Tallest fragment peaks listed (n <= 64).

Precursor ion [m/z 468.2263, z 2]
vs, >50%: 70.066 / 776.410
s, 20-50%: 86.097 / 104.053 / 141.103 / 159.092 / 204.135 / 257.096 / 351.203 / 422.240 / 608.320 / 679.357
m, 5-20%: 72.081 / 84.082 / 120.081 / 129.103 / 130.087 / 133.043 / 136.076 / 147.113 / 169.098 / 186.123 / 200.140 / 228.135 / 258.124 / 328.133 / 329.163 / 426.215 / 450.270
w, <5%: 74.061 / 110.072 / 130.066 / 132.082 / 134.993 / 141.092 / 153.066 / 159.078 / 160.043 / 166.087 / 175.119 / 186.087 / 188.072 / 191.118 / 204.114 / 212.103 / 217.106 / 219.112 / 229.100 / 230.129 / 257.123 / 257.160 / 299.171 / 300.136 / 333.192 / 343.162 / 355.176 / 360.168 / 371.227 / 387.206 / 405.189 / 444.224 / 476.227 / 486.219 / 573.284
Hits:
- [Formyl]-MPAWAFGK | 85%
- something else | 15%
Mods: formylation on the N-terminus
Molecular formula: C45H62N10O10S
Calculated monoisotopic mass: 934.4371 Da
Intensity explained: 84%
Bond coverage: 7 of 7
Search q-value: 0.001
Measured neutral mass: 934.438 Da
Order not shown by the fragments: none
Ions assigned:
P immonium	70.066
K-NH3 immonium	84.082
M immonium	104.053
F immonium	120.081
y(1)-H2O	129.103
y(1)-NH3	130.087
int. PA-CO	141.103
y(1)	147.113
W immonium	159.092
b(1)	160.043
int. PA	169.098
y(2)-H2O	186.123
int. AF-CO	191.118
y(2)	204.135
int. AF	219.112
a(2)	229.100
int. AW-CO	230.129
b(2)	257.096
int. AW	258.124
a(3)	300.136
b(3)	328.133
int. AWA	329.163
y(3)-H2O	333.192
y(3)	351.203
int. PAW	355.176
y(4)	422.240
int. PAWA	426.215
int. AWAF	476.227
int. PAWAF	573.284
y(5)	608.320
y(6)	679.357
y(7)	776.410

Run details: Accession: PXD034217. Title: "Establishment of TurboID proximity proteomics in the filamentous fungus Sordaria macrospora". Sample source (organism): Sordaria macrospora. The sample: material: mycelium; medium: Sordaria Westergaard's medium with 50 nM biotin and 40 mg/L arginine; time: 4 days growth; treatment: biotin boost 10 µM, 30 min; extract: biotin affinity purification (Strep-Tactin). Enzyme used for proteolysis: trypsin. Instrument = Q Exactive HF. These are deconvoluted peaks, so an ion of higher charge, the precursor included, can appear at its 1+ m/z.